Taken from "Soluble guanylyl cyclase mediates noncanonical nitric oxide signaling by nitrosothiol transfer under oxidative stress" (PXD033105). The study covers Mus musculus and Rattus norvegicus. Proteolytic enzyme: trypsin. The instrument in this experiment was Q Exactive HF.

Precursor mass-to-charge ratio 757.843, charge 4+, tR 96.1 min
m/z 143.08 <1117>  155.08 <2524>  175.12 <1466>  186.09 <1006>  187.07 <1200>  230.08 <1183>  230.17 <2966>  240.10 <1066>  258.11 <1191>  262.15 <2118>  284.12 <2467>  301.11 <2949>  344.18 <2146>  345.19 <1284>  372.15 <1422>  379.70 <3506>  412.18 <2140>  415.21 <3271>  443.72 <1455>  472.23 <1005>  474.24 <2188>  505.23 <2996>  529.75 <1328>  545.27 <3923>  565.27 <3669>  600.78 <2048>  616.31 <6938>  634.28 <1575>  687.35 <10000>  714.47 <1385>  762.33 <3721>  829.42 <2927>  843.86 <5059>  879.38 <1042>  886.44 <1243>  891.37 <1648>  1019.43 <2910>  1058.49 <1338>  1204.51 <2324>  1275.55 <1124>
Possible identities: {"[TMT6plex]-DEAAAAAGGDAAAAPGEQAGGAGAEGAEGGESR": "near certain, 99%"}
Modifications: a TMT 6/10/11-plex tag on the N-terminus; Molecular formula: C117[13C]4H191N38[15N]O52; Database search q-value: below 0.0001; Observed mass: 3027.343 Da; Order not shown by the fragments: G9-D10, P15-Q18, G20-A22, G23-A24, G26-A27, G29-E31
Annotated peaks: {"y(1)": 175.12, "y(2)": 262.15, "y(5)": 505.23, "y(6)": 634.28, "y(8)": 762.33, "y(9)": 891.37, "y(11)": 1019.43, "y(14)": 1204.51, "y(15)": 1275.55, "y(19)^2": 843.86, "y(20)^2": 879.38, "b(1)": 345.19, "b(2)": 474.24, "b(3)": 545.27, "b(4)": 616.31, "b(5)": 687.35, "b(7)": 829.42, "b(8)": 886.44, "b(10)": 1058.49, "internal-AA": 143.08, "internal-PG": 155.08, "internal-AGG": 186.09, "internal-DA": 187.07, "internal-GGD": 230.08, "internal-EQ-H2O": 240.10, "internal-EQ": 258.11, "internal-PGE": 284.12, "internal-AGGD": 301.11, "internal-PGEQ": 412.18, "whole tag": 230.17}